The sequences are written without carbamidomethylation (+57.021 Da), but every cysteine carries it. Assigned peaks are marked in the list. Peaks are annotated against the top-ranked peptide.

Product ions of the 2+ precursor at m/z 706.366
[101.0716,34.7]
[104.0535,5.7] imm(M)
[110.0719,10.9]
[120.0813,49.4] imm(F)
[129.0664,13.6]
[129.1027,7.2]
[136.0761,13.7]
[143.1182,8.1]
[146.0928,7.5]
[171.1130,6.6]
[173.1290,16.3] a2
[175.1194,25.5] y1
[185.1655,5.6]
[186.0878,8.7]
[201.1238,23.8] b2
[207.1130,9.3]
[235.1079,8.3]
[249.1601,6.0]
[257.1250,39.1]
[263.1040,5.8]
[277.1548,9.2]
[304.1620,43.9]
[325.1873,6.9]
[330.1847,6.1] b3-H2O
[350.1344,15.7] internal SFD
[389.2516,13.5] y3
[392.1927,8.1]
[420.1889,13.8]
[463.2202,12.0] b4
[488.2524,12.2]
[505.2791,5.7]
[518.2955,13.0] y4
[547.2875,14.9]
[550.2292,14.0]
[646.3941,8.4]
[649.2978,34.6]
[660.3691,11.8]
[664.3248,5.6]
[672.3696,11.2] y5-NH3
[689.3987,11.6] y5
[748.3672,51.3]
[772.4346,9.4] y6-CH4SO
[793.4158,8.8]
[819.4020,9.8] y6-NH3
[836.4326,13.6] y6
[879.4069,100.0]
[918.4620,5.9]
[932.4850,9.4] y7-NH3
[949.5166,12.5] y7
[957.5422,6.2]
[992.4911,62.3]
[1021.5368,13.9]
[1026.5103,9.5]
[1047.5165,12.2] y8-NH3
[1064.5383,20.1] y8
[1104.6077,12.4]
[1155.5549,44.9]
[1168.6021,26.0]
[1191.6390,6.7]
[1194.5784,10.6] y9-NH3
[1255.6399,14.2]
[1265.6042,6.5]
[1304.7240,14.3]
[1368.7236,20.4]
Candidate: ISFDLM[Oxidation]K[Carbamyl]ETLR
Assignment confidence: 0.90
Also possible: none found
Mods: oxidation on M6 and carbamylation on K7 | Elemental formula: C61H102N16O20S | Monoisotopic mass: 1410.7177 Da | Bonds covered: 8 of 10 | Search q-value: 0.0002 | Order not shown by the fragments: I1-S2, T9-L10

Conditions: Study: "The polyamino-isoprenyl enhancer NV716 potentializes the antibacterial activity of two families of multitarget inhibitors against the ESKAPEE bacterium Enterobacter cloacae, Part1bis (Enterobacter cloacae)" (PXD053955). Biological source: Enterobacter cloacae. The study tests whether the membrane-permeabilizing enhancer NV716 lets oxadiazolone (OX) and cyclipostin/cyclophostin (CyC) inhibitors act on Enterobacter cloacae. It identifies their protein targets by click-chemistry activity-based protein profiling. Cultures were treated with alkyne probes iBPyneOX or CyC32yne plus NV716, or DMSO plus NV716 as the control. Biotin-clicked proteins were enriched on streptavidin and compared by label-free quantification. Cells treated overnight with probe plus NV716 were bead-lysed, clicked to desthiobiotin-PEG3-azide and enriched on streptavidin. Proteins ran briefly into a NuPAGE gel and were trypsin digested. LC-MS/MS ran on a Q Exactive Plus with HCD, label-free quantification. Recorded for this sample: strain: ATCC 23355; material: cell lysate; extract: streptavidin enrichment of click-labelled proteins. Enzymatic digestion was performed using trypsin. Instrument: Q Exactive Plus. Peaks come from MaxQuant's processed lists, in which most multiply charged fragments are given as 1+.